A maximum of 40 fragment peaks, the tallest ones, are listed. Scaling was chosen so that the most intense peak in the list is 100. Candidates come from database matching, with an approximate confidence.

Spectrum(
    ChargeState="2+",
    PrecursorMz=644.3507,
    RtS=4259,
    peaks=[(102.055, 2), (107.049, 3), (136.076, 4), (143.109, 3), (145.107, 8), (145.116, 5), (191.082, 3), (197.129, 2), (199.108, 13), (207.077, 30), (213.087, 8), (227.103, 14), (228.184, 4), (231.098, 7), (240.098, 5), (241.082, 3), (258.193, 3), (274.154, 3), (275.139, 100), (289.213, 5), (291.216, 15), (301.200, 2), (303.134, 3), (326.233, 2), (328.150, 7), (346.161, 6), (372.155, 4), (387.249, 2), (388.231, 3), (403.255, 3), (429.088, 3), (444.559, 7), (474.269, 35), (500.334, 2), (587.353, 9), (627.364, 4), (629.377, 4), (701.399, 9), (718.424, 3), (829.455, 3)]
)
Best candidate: (itraq4)-LTDINQLPET - confident
Precursor mass error: +2.2 ppm; Matched intensity: 23%; Backbone bonds with an ion: 6 of 9; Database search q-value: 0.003; Measured neutral mass: 1286.687 Da; Stretches of unproven order: T2-D3, P8-T10
Peak identities: 474.269: b3; 701.399: b5; 587.353: b4; 328.150: y3-H2O; 231.098: y2-H2O; 346.161: y3; 258.193: b1; 829.455: b6; 102.055: y1-H2O

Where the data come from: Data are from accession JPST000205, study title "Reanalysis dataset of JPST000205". In terms of species, the sample is from Homo sapiens. The sample: strain: HCT116; material: cells; health: colorectal cancer; itraq mix: metastatic clone (116, 117) vs non-metastatic parent clone (114, 115). Proteins were digested with trypsin. MS/MS acquired on LTQ Orbitrap Velos.